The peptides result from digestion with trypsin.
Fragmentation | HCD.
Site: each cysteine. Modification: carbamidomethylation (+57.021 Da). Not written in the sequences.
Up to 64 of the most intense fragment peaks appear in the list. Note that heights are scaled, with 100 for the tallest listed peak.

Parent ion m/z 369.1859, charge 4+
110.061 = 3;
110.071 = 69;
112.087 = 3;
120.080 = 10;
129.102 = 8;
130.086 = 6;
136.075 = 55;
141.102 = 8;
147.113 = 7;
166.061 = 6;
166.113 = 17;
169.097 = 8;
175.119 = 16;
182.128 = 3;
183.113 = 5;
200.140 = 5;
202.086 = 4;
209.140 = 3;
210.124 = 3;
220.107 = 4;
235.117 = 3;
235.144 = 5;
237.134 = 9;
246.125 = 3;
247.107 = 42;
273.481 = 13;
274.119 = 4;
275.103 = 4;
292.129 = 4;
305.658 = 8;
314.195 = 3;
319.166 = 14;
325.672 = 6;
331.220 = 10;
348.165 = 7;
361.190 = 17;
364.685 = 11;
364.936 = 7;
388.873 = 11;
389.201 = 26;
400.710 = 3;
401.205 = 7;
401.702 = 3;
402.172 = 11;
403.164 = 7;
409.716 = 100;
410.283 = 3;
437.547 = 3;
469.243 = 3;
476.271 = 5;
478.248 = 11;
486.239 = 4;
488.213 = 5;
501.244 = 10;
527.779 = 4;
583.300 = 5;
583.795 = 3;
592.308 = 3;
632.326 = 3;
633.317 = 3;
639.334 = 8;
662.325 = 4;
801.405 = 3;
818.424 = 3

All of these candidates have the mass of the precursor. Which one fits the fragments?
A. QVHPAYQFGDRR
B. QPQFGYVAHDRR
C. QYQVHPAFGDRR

QYQVHPAFGDRR (C). b and y ions matched to peaks: 5 for A, 5 for B and 13 for C.

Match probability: 90%
Fragment annotation:
immonium H	110.071
immonium R-NH3	112.087
immonium F	120.080
immonium Y	136.075
int(PA-CO)	141.102
y2^2+	166.113
int(PA)	169.097
y1	175.119
int(VH-CO)	209.140
int(HP)	235.117
int(VH)	237.134
y7^3+	273.481
b2-H2O	274.119
b2-NH3	275.103
b2	292.129
y2-NH3	314.195
y8^3+	319.166
y5^2+	325.672
y2	331.220
y6^2+	361.190
parent-H2O^4+	364.685
parent-NH3^4+	364.936
y7-H2O^2+	400.710
y7-NH3^2+	401.205
b3-H2O	402.172
b3-NH3	403.164
y7^2+	409.716
y8-H2O^2+	469.243
y8^2+	478.248
b8^2+	486.239
int(PAFGD)	488.213
b4-H2O	501.244
y9^2+	527.779
y10-NH3^2+	583.300
y5-H2O	632.326
y5-NH3	633.317
y7-NH3	801.405
y7	818.424